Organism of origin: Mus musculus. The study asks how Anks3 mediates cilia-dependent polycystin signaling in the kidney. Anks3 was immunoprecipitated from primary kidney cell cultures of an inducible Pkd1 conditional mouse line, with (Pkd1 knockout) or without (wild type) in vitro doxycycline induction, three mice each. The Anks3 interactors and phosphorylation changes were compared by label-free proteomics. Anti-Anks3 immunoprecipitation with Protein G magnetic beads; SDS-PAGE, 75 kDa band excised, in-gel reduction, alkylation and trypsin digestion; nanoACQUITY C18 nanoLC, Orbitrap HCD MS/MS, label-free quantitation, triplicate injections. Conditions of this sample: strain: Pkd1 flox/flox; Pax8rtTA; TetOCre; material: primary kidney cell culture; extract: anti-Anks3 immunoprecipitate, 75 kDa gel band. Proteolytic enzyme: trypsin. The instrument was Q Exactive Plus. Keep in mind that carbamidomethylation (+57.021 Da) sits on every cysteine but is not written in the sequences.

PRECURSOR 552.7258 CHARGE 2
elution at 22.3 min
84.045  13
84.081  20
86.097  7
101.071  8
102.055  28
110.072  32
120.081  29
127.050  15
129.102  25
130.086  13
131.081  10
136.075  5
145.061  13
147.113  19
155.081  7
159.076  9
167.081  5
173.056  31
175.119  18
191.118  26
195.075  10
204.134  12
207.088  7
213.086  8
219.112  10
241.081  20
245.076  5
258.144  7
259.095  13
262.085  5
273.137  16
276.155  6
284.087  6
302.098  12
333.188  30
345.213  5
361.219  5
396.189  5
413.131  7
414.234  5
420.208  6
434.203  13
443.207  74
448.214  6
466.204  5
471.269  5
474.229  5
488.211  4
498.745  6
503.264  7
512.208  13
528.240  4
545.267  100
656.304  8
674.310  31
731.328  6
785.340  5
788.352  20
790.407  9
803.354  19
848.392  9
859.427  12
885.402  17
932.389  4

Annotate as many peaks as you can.
y1 = 175.119; y3 = 333.188; y4 = 448.214; y5 = 545.267; y5 2+ = 273.137; y6 = 674.310; y7 = 803.354; y8 = 932.389; b2 = 173.056; b3 = 302.098; y5-NH3 = 528.240; y6-H2O = 656.304; y7-H2O = 785.340; b3-H2O = 284.087; b4-H2O = 413.131; a2 = 145.061; E-H2O immonium = 84.045; E immonium = 102.055

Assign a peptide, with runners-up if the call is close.
GDEEEPDSAR, 0.99
Apparently also in the isolation window: FAPGSSHSEGK, charge 2, m/z 552.26; its peaks: y1 = 147.113; y2 = 204.134; b2 = 219.112; y4 = 420.208; y7 = 731.328; y8 = 788.352; y9 = 885.402